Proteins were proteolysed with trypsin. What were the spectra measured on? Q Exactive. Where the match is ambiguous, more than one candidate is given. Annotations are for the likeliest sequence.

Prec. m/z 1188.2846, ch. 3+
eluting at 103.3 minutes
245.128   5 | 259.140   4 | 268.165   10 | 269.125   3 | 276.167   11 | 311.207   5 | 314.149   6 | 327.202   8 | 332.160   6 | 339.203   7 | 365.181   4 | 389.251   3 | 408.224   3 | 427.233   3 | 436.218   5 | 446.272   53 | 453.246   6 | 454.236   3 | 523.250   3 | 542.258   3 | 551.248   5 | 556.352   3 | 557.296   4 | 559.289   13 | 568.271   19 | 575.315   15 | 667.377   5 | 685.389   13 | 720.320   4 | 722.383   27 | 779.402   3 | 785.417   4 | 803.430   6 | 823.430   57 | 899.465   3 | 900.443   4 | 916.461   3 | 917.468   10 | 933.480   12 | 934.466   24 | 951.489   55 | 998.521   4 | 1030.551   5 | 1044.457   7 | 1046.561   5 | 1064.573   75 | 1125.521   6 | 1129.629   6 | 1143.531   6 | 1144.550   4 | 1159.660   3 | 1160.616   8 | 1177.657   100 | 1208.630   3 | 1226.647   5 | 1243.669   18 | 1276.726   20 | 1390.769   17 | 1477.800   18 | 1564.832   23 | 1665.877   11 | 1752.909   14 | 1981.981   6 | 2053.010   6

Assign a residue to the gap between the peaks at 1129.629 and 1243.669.
The gap comes to 114.040. The residue that fits is asparagine (N), residue mass 114.043.

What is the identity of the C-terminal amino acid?
Arginine (R)

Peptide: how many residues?
Its length is 33 residues.

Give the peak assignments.
- y2, 276.167
- y3, 389.251
- y4, 446.272
- y5, 575.315
- y6, 722.383
- y7, 823.430
- y8, 951.489
- y9, 1064.573
- y10, 1177.657
- y11, 1276.726
- y12, 1390.769
- y13, 1477.800
- y14, 1564.832
- y15, 1665.877
- y16, 1752.909
- y17 2+, 934.466
- y18, 1981.981
- y19, 2053.010
- b3, 327.202
- b6, 685.389
- b10, 1129.629
- b11, 1243.669
- y2-NH3, 259.140
- y8-H2O, 933.480
- y9-H2O, 1046.561
- b6-H2O, 667.377
- b9-H2O, 998.521
- b11-NH3, 1226.647
- int PF, 245.128
- int PGL, 268.165
- int NPG, 269.125
- int PFS-H2O, 314.149
- int PFS, 332.160
- int PGLA, 339.203
- int PGLAN, 453.246
- int PFSLN, 559.289
- int PGLAND, 568.271

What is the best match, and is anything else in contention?
VNIKTEPFSLNPGLANDSTSSNVLLQTFEGLTR (99%)

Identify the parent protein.
Oligopeptide-binding protein oppA (oppA, A0A0B6AJB9), residues 49 to 81.

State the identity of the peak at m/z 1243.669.
The annotation at m/z 1243.669 is b11, which stands for the first 11 residues (VNIKTEPFSLN), charge 1+.

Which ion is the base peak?
For m/z 1177.657, the assignment is y10: the last 10 residues (LLQTFEGLTR), charge 1+.

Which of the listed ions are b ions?
b3, b6, b10 and b11.